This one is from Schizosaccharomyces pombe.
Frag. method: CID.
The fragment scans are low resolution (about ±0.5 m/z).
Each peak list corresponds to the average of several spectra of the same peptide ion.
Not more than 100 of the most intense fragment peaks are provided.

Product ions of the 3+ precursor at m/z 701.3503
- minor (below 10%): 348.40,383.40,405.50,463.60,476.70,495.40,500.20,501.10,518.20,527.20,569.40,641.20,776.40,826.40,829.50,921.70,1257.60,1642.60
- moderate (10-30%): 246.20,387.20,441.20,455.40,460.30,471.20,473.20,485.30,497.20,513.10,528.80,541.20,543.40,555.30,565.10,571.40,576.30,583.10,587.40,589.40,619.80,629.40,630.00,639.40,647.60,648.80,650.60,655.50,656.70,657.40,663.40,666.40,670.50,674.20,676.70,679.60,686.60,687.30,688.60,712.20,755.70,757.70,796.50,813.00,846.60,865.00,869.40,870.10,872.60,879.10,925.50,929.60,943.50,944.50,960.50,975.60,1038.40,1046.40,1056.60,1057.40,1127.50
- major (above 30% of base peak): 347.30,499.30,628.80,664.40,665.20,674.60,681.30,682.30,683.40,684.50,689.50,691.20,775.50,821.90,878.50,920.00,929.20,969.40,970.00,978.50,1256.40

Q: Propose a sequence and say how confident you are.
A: M(+15.99)GTVLYDFIAEAADELTVK (almost certain)

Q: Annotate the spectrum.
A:
246.20  y2+
347.30  y3+
460.30  y4+
589.40  y5+
775.50  y7+
846.60  y8+
975.60  y9+
518.20  b5+
681.30  b6+
796.50  b7+
943.50  b8+
1056.60  b9+
528.80  b9++
1127.50  b10+
628.80  b11++
664.40  b12++
757.70  b14++
1642.60  b15+
821.90  b15++
878.50  b16++
929.20  b17++
829.50  y8-NH3+
387.20  b4-H2O+
663.40  b6-H2O+
925.50  b8-H2O+
655.50  b12-H2O++
691.20  b13-H2O++
813.00  b15-H2O++
920.00  b17-H2O++
571.40  y5-H2O+ or y11-H2O++
978.50  b18++ or y18++
682.30  b6+ iso1
776.40  y7+ iso1
944.50  b8+ iso1
1057.40  b9+ iso1

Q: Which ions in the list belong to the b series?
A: b5, b6, b7, b8, b9, b10, b11, b12, b14, b15, b16 and b17.

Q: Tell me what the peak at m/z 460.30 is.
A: The ion at m/z 460.30 is y4+, corresponding to the last 4 residues (LTVK), charge 1+.